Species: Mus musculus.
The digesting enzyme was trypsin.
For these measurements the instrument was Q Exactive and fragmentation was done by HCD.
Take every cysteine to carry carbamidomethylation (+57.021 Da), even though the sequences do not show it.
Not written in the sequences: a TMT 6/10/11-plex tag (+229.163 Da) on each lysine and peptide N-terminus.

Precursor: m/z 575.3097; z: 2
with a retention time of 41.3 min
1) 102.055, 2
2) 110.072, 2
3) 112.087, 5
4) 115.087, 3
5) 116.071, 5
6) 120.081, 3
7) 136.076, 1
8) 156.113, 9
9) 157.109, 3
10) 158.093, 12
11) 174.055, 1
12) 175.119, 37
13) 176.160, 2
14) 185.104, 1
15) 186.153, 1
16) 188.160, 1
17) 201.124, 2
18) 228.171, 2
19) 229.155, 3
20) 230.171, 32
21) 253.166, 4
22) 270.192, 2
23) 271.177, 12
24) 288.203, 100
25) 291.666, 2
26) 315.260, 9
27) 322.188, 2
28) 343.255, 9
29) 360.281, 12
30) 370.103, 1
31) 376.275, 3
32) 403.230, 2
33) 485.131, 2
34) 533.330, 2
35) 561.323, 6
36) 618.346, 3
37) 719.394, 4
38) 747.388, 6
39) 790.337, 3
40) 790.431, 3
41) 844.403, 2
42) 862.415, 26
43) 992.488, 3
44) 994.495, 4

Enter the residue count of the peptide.
Its length is 7 residues.

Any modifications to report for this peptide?
Yes, record dioxidation on W2.

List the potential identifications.
IW[Dioxidation]GEDLR 0.90

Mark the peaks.
y1 = 175.119, y2 = 288.203, y3 = 403.230, b1 = 343.255, b2 = 561.323, b3 = 618.346, b4 = 747.388, b5 = 862.415, y1-H2O = 157.109, y1-NH3 = 158.093, y2-H2O = 270.192, y2-NH3 = 271.177, y6-NH3 = 790.337, b5-H2O = 844.403, a1 = 315.260, a2 = 533.330, a4 = 719.394, Imm-E = 102.055, Imm-R-NH3 = 112.087, tag ion = 230.171